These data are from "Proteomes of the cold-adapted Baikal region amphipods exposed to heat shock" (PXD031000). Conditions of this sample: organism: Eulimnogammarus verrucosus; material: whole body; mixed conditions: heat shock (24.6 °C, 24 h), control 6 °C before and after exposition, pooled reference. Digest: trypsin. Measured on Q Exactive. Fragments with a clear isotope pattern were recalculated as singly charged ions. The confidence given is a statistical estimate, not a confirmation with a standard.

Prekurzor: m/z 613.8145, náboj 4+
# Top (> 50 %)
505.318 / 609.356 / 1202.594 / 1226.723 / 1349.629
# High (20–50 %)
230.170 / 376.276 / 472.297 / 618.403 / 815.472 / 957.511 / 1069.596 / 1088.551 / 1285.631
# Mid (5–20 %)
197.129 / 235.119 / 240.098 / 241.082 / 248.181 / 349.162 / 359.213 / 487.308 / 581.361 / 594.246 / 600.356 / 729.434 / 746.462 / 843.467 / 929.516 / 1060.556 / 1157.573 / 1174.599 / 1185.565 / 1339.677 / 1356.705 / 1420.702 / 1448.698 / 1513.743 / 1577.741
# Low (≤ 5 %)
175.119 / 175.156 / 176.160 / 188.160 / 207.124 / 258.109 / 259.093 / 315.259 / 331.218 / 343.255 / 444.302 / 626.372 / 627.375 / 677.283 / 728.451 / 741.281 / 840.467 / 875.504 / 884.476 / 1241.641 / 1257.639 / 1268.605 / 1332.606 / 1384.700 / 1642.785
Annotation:
207.124: int HP-CO
230.170: tag ion
235.119: int HP
240.098: int EQ-H2O
241.082: int EE-H2O
258.109: int EQ
259.093: int EE
331.218: a1+
349.162: int PHN
359.213: b1+
376.276: y1+
444.302: a2+
472.297: b2+
487.308: y2-H2O+
505.318: y2+
581.361: a3+
594.246: int PHNMN
609.356: b3+
618.403: y3+
728.451: y4-H2O+
729.434: y4-NH3+
741.281: int PHNMNM[Oxidation]
746.462: y4+
815.472: a5+
843.467: b5+
875.504: y5+
929.516: a6+
957.511: b6+
1060.556: a7+
1088.551: b7+
1174.599: a8+
1185.565: b8-NH3+
1202.594: b8+
1285.631: b9-CH4SO+
1332.606: b9-NH3+
1349.629: b9+
1384.700: b10-CH4SO+
1420.702: a10+
1448.698: b10+
1513.743: b11-CH4SO+
1577.741: b11+
1642.785: b12-CH4SO+
Sequence: [TMT6plex]-EIHPHNMNM[Oxidation]VEEQIEK[TMT6plex]
Match confidence: 0.95
Alternative assignments: nothing close
Monoisotopic mass: 2451.2292 Da
Mass error: -0.1 ppm
Bonds covered: 14 of 15
Precursor neutral mass: 2451.229 Da
Order taken from the database: P4-H5